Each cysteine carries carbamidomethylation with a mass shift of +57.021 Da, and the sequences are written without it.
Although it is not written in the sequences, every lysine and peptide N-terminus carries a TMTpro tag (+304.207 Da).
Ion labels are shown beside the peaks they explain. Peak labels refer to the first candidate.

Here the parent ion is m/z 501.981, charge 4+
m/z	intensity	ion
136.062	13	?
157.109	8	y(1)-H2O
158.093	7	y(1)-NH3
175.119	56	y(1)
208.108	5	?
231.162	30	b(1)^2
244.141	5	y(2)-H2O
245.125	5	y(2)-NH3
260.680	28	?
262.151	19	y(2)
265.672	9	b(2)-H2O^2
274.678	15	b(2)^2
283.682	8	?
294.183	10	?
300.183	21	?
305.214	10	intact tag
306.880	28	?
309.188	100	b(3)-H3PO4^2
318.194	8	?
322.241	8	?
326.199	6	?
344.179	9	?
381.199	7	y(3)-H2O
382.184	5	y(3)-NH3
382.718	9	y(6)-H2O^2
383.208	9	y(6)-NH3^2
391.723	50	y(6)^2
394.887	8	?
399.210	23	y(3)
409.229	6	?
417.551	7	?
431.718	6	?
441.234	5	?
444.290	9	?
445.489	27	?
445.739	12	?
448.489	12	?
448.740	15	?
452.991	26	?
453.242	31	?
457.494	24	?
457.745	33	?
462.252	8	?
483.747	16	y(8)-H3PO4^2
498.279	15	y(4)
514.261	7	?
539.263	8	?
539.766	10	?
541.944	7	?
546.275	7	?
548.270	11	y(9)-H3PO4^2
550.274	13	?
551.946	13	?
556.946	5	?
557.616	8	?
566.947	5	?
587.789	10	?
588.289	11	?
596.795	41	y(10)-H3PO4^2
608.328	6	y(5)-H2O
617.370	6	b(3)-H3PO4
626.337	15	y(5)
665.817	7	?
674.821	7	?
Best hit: RSS[+79.9663]PES[+79.9663]DRQVHSR - probable
Mods: phosphorylation on S3 and phosphorylation on S6
Bond coverage: 8 of 12
Protein match: Zinc finger CCCH domain-containing protein 13 (Zc3h13, E9Q784)
Residues whose order the peaks leave open: S3-D7

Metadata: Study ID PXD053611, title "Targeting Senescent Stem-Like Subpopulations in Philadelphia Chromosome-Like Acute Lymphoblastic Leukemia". Organism of origin: Mus musculus. Recorded for this sample: run type: fraction series; material: leukemia cells from xenograft; health: CRLF2-rearranged Ph-like B-cell acute lymphoblastic leukemia; treatment: ruxolitinib in vivo; extract: TiO2 phosphopeptide enrichment; mixed channels: ruxolitinib 0, 3, 7, 28, 56 days in two xenograft models; fraction: 7. Proteins were subjected to digestion with trypsin. Fragmentation: HCD; instrument: Q Exactive HF.